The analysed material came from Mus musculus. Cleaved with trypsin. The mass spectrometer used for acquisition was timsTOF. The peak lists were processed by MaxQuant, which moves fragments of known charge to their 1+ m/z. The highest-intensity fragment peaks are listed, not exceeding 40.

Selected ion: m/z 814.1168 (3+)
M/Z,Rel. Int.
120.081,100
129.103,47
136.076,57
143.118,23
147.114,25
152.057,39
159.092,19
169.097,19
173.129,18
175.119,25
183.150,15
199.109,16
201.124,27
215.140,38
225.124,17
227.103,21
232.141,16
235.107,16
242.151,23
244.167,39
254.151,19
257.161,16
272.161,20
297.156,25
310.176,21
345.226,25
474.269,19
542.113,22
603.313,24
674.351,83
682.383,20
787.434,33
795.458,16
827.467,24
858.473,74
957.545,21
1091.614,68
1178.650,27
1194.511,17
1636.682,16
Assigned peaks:
y1 +R 175.12
y2 +G 232.14
y3 +L 345.23
y9 957.55
y16++ 827.47
b3 +ASL 272.16
b3-H2O 254.15
a3 244.17
Best candidate: ASLAAAGSGTDAQVALVNEVKAALGR (confidence 60%)
Observed mass: 2439.329 Da